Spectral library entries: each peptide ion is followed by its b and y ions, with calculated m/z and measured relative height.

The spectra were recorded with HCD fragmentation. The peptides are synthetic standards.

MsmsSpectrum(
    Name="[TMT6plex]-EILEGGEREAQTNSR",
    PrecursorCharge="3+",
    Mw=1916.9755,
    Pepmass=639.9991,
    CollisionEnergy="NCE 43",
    moz=np.array([175.119, 262.151, 359.213, 376.194, 472.297, 477.242, 481.244, 545.765, 557.309, 574.276, 585.381, 602.787, 605.300, 621.830, 657.349, 667.308, 676.337, 714.424, 721.378, 723.850, 771.445, 771.902, 780.392, 805.380, 828.466, 828.923, 872.439, 957.509]),
    intensity=np.array([65, 18, 100, 14, 88, 23, 19, 2, 10, 3, 51, 41, 16, 8, 9, 4, 35, 26, 12, 8, 10, 4, 14, 25, 12, 4, 7, 7]),
    annotation=["y1", "y2", "b1", "y3", "b2", "y4", "y8++", "y9++", "b8++", "y10++", "b3", "y11++", "y5", "b9++", "b10++", "y12++", "y6", "b4", "b11++", "y13++", "b5", "b12++", "y14++", "y7", "b6", "b13++", "b14++", "b7"]
)

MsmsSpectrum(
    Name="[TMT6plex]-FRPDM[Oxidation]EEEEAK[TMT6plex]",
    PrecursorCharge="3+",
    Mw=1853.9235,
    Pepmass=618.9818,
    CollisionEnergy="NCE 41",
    moz=np.array([224.160, 267.173, 315.700, 373.213, 376.276, 377.239, 447.313, 511.252, 533.340, 575.774, 576.355, 630.393, 640.295, 704.816, 705.398, 745.419, 834.441, 963.483, 1478.699, 1479.662]),
    intensity=np.array([1, 12, 1, 100, 40, 8, 52, 2, 6, 1, 32, 3, 2, 2, 24, 15, 13, 7, 4, 4]),
    annotation=["y2++", "b2++", "b3++", "b4++", "y1", "b1", "y2", "b6++", "b2", "b7++", "y3", "b3", "b8++", "b9++", "y4", "b4", "y5", "y6", "y10", "b10"]
)

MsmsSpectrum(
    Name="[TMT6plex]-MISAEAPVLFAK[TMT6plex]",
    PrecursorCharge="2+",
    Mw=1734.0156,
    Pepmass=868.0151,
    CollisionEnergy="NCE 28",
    moz=np.array([361.211, 376.276, 447.313, 474.295, 561.327, 594.381, 632.364, 707.465, 761.406, 832.444, 903.586, 974.624, 1028.565, 1103.666, 1141.649, 1174.703, 1261.735, 1359.754, 1374.819]),
    intensity=np.array([53, 34, 32, 54, 24, 30, 21, 20, 58, 100, 100, 38, 13, 22, 15, 14, 40, 8, 20]),
    annotation=["b1", "y1", "y2", "b2", "b3", "y3", "b4", "y4", "b5", "b6", "y6", "y7", "b8", "y8", "b9", "y9", "y10", "b11", "y11"]
)

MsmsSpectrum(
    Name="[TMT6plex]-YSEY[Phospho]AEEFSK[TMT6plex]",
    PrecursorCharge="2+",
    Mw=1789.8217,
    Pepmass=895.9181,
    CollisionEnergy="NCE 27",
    moz=np.array([376.276, 393.234, 463.308, 480.266, 609.308, 610.376, 699.805, 739.419, 852.338, 868.461, 923.375, 939.498, 1052.417, 1181.460, 1311.571, 1328.529, 1398.603, 1415.561]),
    intensity=np.array([41, 100, 44, 33, 31, 42, 2, 27, 12, 13, 10, 14, 13, 18, 5, 9, 31, 3]),
    annotation=["y1", "b1", "y2", "b2", "b3", "y3", "y9++", "y4", "b4", "y5", "b5", "y6", "b6", "b7", "y8", "b8", "y9", "b9"]
)

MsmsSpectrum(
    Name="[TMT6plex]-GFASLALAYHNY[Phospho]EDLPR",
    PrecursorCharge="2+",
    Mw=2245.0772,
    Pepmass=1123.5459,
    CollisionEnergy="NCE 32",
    moz=np.array([175.119, 272.172, 287.192, 385.256, 434.260, 500.283, 505.297, 592.329, 629.325, 687.872, 705.413, 776.450, 872.355, 889.534, 931.422, 960.572, 980.454, 986.398, 987.964, 1260.694, 1286.520, 1357.557, 1374.737, 1470.641, 1541.678, 1654.762, 1741.795, 1746.809, 1812.832, 1861.836, 1974.920]),
    intensity=np.array([19, 46, 15, 100, 23, 19, 30, 37, 5, 4, 37, 64, 5, 55, 18, 48, 6, 16, 14, 10, 24, 29, 9, 15, 22, 6, 9, 6, 5, 23, 6]),
    annotation=["y1", "y2", "b1", "y3", "b2", "y4", "b3", "b4", "y5", "b11++", "b5", "b6", "y6", "b7", "b14++", "b8", "y16++", "y7", "b15++", "b10", "y9", "y10", "b11", "y11", "y12", "y13", "y14", "b13", "y15", "b14", "b15"]
)

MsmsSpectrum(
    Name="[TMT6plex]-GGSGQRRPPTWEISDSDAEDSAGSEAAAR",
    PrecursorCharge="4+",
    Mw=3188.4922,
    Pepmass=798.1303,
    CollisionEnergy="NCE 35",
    moz=np.array([175.119, 317.193, 388.230, 464.767, 513.606, 517.273, 551.300, 604.305, 618.653, 661.326, 686.006, 709.685, 732.363, 752.700, 769.905, 791.042, 819.396, 820.053, 843.732, 927.476, 934.422, 1028.506, 1063.465, 1064.024, 1128.546, 1134.502, 1186.059, 1336.561]),
    intensity=np.array([25, 8, 20, 10, 16, 16, 5, 16, 71, 85, 100, 16, 42, 41, 9, 74, 45, 23, 12, 18, 45, 38, 18, 13, 10, 11, 15, 8]),
    annotation=["y1", "y3", "y4", "b7++", "b12+++", "y5", "b13+++", "y6", "b15+++", "y7", "b17+++", "b18+++", "y8", "b19+++", "b12++", "b20+++", "y9", "b21+++", "b22+++", "b15++", "y10", "b17++", "y11", "b18++", "b19++", "y12", "b20++", "y14"]
)

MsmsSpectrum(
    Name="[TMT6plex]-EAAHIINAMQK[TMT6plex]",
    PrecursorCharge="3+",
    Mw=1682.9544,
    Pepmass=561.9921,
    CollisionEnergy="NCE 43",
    moz=np.array([319.677, 359.213, 376.219, 376.276, 430.250, 432.761, 467.273, 489.782, 501.287, 504.334, 525.301, 635.375, 638.346, 706.412, 751.430, 820.455, 933.539]),
    intensity=np.array([64, 6, 9, 21, 22, 3, 1, 3, 100, 17, 2, 12, 40, 8, 3, 9, 3]),
    annotation=["b4++", "b1", "b5++", "y1", "b2", "b6++", "y6++", "b7++", "b3", "y2", "b8++", "y3", "b4", "y4", "b5", "y5", "y6"]
)

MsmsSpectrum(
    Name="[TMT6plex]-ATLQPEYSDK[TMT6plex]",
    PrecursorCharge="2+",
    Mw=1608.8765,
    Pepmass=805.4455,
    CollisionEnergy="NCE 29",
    moz=np.array([301.207, 376.276, 402.255, 484.250, 491.303, 515.339, 578.335, 643.398, 741.398, 869.493, 870.441, 967.493, 1032.556, 1095.552, 1119.588, 1208.636, 1234.615, 1309.684]),
    intensity=np.array([19, 54, 16, 2, 5, 27, 9, 100, 13, 9, 3, 97, 6, 14, 3, 9, 30, 12]),
    annotation=["b1", "y1", "b2", "y6++", "y2", "b3", "y3", "b4", "y4", "b6", "y5", "y6", "b7", "y7", "b8", "y8", "b9", "y9"]
)

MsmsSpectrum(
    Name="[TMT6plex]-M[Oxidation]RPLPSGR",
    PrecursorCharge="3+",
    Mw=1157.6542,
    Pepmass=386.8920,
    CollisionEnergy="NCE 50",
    moz=np.array([175.119, 208.616, 232.140, 319.172, 377.206, 391.735, 416.225, 529.309, 626.362]),
    intensity=np.array([100, 3, 16, 28, 2, 3, 72, 10, 29]),
    annotation=["y1", "y4++", "y2", "y3", "b1", "y7++", "y4", "y5", "y6"]
)

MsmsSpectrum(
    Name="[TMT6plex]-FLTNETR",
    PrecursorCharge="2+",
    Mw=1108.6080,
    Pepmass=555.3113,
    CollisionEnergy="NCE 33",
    moz=np.array([175.119, 276.167, 377.239, 405.209, 490.323, 519.252, 591.370, 620.300, 705.413, 733.384, 834.456, 935.504]),
    intensity=np.array([25, 100, 17, 1, 16, 3, 12, 8, 20, 13, 61, 11]),
    annotation=["y1", "y2", "b1", "y3", "b2", "y4", "b3", "y5", "b4", "y6", "b5", "b6"]
)

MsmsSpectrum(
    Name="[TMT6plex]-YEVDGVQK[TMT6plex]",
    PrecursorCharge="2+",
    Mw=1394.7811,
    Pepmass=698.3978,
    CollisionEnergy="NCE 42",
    moz=np.array([376.276, 393.234, 504.334, 522.276, 621.345, 660.424, 736.371, 775.451, 793.393, 892.461]),
    intensity=np.array([100, 27, 27, 47, 14, 35, 42, 14, 21, 14]),
    annotation=["y1", "b1", "y2", "b2", "b3", "y4", "b4", "y5", "b5", "b6"]
)

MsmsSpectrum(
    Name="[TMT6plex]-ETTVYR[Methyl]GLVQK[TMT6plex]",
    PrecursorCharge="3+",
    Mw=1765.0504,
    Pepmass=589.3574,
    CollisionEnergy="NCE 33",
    moz=np.array([252.671, 302.205, 359.213, 376.276, 460.260, 472.316, 497.282, 504.334, 525.793, 553.848, 561.308, 582.335, 603.403, 631.869, 653.906, 660.377, 695.898, 704.430, 716.487, 773.508, 823.440]),
    intensity=np.array([7, 10, 35, 61, 6, 6, 46, 100, 10, 7, 23, 12, 67, 12, 22, 63, 20, 68, 20, 66, 33]),
    annotation=["y2++", "y3++", "b1", "y1", "b2", "y6++", "b6++", "y2", "b7++", "y7++", "b3", "b8++", "y3", "b9++", "y9++", "b4", "b10++", "y10++", "y4", "y5", "b5"]
)

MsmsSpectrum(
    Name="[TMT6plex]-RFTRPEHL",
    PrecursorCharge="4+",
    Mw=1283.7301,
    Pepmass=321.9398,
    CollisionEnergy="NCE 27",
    moz=np.array([132.102, 248.132, 264.168, 269.161, 296.519, 339.533, 385.219, 395.748, 398.203, 444.274, 508.796]),
    intensity=np.array([22, 1, 4, 8, 3, 53, 15, 3, 2, 5, 100]),
    annotation=["y1", "y4++", "b4+++", "y2", "b5+++", "b6+++", "b7+++", "b4++", "y3", "b5++", "b6++"]
)